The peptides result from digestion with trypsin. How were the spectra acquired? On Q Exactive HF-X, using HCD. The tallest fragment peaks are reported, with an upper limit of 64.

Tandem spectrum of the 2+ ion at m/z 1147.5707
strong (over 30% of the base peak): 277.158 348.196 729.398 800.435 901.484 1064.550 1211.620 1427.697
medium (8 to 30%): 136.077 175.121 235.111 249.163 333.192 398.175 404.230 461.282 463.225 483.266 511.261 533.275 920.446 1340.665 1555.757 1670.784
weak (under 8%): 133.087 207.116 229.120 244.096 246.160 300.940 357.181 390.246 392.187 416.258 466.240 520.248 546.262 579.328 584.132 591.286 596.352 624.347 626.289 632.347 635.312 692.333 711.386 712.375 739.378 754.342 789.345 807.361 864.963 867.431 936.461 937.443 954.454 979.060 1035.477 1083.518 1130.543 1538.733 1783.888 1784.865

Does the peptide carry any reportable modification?
No, none.

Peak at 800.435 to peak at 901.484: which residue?
A gap of 101.049 fits threonine (T), residue mass 101.048.

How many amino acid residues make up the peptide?
Length: 20 residues.

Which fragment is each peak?
y1 +R at 175.12, y2 +A at 246.16, y3 +S at 333.19, y4 +A at 404.23, y5 +E at 533.28, y6 +V at 632.35, y7 +P at 729.40, y8 +A at 800.44, y9 +T at 901.48, y10 +Y at 1064.55, y11 +F at 1211.62, y12 +E at 1340.67, y13 +S at 1427.70, y14 +Q at 1555.76, y15 +D at 1670.78, b2 +LY at 277.16, b3 +A at 348.20, b4 +Y at 511.26, b5 +L at 624.35, b6 +D at 739.38, b7 +Q at 867.43, b9 +SE at 1083.52, y7-H2O at 711.39, y7-NH3 at 712.38, y14-NH3 at 1538.73, b8-H2O at 936.46, b8-NH3 at 937.44, a2 at 249.16, a4 at 483.27, a5 at 596.35, int YA-CO at 207.12, int LD at 229.12, int YA at 235.11, int DQ at 244.10, int LDQ at 357.18, int YLD at 392.19, int YAY at 398.18, int AYLD at 463.23, int YLDQ at 520.25, imm(Y) at 136.08

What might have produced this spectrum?
LYAYLDQSEFYTAPVEASAR [firm]

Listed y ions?
y1, y2, y3, y4, y5, y6, y7, y8, y9, y10, y11, y12, y13, y14 and y15.

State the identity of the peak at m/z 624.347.
That peak, m/z 624.347, is b5: the first 5 residues (LYAYL), charge 1+.